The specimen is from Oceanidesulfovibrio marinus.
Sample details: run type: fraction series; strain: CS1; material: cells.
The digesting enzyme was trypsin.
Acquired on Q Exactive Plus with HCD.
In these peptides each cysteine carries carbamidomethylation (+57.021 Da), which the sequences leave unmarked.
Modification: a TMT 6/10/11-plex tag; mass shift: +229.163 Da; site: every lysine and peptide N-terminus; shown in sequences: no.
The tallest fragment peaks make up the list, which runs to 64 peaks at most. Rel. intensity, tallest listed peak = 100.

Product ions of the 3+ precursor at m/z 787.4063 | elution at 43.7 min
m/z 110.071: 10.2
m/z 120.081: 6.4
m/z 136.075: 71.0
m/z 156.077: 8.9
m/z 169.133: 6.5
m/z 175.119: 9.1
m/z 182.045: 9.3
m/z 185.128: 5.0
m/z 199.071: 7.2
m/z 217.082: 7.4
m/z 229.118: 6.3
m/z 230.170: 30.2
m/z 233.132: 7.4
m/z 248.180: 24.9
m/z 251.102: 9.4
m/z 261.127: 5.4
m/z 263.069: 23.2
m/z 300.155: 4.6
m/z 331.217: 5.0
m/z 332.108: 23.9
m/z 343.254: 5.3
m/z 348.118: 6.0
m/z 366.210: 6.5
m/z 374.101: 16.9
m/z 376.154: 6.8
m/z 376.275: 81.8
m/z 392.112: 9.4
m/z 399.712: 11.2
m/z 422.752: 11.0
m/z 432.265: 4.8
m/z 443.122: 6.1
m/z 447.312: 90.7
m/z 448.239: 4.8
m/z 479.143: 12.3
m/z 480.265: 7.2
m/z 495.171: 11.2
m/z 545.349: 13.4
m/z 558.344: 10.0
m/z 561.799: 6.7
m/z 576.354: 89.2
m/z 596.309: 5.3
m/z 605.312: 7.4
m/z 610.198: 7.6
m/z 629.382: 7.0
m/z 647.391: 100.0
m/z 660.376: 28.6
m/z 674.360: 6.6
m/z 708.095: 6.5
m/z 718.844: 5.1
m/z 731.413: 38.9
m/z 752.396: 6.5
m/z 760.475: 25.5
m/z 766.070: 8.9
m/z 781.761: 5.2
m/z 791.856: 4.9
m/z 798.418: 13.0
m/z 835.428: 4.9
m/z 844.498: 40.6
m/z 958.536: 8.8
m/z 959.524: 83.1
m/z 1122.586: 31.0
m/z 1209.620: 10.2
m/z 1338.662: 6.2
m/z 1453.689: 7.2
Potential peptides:
- TTIDALDYSEDM[Oxidation]LAEAK (prob. 99%)
Modified residues: oxidation on M12
Theoretical neutral mass: 2359.1871 Da
Mass error: +4.2 ppm
Explained intensity: 82%
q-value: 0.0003
Termini: one end was not made by the enzyme
Interpreted peaks: 136.075 [imm Y], 185.128 [int(AL)], 199.071 [int(SE-18)], 217.082 [int(SE)], 229.118 [int(ID)], 230.170 [whole tag], 233.132 [int(M[Oxidation]L-28)], 251.102 [int(YS)], 261.127 [int(M[Oxidation]L)], 263.069 [int(DM[Oxidation])], 300.155 [int(IDA)], 331.217 [b1], 332.108 [int(SED)], 374.101 [int(EDM[Oxidation]-18)], 376.154 [int(DM[Oxidation]L)], 376.275 [y1], 392.112 [int(EDM[Oxidation])], 432.265 [b2], 447.312 [y2], 479.143 [int(SEDM[Oxidation])], 495.171 [int(DYSE)], 545.349 [b3], 558.344 [y3-18], 576.354 [y3], 629.382 [y4-18], 647.391 [y4], 660.376 [b4], 731.413 [b5], 760.475 [y5], 766.070 [precursor-64^3], 844.498 [b6], 958.536 [y7-64], 959.524 [b7], 1122.586 [b8], 1209.620 [b9], 1338.662 [b10], 1453.689 [b11]